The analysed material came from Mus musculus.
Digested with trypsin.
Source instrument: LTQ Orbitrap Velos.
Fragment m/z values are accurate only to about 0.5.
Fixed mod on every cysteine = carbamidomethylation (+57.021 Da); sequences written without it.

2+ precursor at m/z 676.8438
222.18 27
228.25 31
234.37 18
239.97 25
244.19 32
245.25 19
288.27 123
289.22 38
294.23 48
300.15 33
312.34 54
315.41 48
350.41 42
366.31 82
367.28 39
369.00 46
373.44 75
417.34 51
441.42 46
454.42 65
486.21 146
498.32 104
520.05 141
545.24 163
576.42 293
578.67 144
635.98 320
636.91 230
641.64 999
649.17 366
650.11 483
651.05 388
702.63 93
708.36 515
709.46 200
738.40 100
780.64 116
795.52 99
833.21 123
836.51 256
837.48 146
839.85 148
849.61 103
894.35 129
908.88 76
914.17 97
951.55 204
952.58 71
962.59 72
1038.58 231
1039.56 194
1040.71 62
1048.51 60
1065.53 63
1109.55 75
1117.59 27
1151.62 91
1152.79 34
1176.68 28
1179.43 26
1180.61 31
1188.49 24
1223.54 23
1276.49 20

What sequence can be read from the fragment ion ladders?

The precursor appears at m/z 676.8438 with charge 2+; its neutral mass is 1351.673 Da.

y fragments, read from the C-terminus, starting with one water and one proton (19.018):
y2 288.27: +269.25 = maybe L/I + R; order not shown
y3 417.34: +129.07 = E
y4 545.24: +127.90 = K/Q
y5 708.36: +163.12 = Y
y6 836.51: +128.15 = K/Q
y7 951.55: +115.04 = D
y8 1038.58: +87.03 = S
y9 1151.62: +113.04 = L/I
Interval from the last y ion to the full peptide (MH+): 201.06 = maybe N + S; order not shown

Combined: [201.06 Da]LSD(K/Q)Y(K/Q)E[269.25 Da]. These steps give only the mass of each gap. Leu and Ile weigh the same, so both are written L.

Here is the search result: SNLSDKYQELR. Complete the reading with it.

201.06 = SN (calculated 201.075)
269.25 = LR (calculated 269.185)
The peptide's calculated mass is 1351.673 Da.

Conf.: 99%
Annotation: {"288.27": "y2+", "417.34": "y3+", "520.05": "y8++", "545.24": "y4+", "576.42": "y9++", "708.36": "y5+", "709.46": "y5+ M+1", "836.51": "y6+", "837.48": "y6+ M+1", "951.55": "y7+", "952.58": "y7+ M+1", "1038.58": "y8+", "1039.56": "y8+ M+1", "1048.51": "b9-NH3+", "1065.53": "b9+", "1151.62": "y9+", "1152.79": "y9+ M+1"}